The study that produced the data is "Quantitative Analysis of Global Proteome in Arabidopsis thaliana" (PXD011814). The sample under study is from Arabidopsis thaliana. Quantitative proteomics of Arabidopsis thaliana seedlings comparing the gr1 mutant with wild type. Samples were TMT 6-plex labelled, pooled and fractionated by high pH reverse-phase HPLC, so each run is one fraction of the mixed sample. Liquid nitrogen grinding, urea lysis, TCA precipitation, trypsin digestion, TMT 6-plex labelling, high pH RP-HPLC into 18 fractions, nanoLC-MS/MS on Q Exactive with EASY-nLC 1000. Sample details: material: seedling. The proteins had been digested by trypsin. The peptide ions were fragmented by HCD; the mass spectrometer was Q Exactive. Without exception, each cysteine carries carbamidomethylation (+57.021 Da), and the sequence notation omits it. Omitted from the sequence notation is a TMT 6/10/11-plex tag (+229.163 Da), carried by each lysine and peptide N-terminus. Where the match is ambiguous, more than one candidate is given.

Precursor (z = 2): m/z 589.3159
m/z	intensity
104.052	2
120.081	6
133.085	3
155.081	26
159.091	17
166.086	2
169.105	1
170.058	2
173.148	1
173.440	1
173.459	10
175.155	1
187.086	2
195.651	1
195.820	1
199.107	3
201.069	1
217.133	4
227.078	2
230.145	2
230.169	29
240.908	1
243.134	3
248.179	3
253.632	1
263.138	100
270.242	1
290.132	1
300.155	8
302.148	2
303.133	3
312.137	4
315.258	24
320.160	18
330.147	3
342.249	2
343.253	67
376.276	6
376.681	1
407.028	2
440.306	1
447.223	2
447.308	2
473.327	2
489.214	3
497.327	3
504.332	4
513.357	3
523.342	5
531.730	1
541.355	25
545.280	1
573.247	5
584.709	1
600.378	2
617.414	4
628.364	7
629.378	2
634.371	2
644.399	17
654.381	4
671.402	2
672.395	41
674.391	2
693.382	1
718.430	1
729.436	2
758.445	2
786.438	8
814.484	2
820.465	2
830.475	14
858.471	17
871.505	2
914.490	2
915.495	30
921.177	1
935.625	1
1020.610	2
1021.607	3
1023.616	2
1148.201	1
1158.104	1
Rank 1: IPTMWGPF [99%]
Chemical formula: C55[13C]4H85N10[15N]O12S | Calculated mass: 1176.6204 Da | Precursor mass error: -2.7 ppm | Share of listed intensity explained: 76% | Bonds covered: 7 of 7 | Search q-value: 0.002 | Precursor neutral mass: 1176.617 Da | Peptide ends: one end was not made by the enzyme
Interpreted peaks: [(104.052, "immonium M"), (120.081, "immonium F"), (155.081, "int. GP"), (159.091, "immonium W"), (166.086, "y1+"), (199.107, "int. PT"), (230.169, "intact tag"), (263.138, "y2+"), (302.148, "y3-H2O+"), (312.137, "int. PTM-H2O"), (315.258, "a1+"), (320.160, "y3+"), (330.147, "int. PTM"), (343.253, "b1+"), (440.306, "b2+"), (513.357, "a3+"), (523.342, "b3-H2O+"), (541.355, "b3+"), (573.247, "int. PTMWG"), (644.399, "a4+"), (654.381, "b4-H2O+"), (672.395, "b4+"), (830.475, "a5+"), (858.471, "b5+"), (915.495, "b6+")]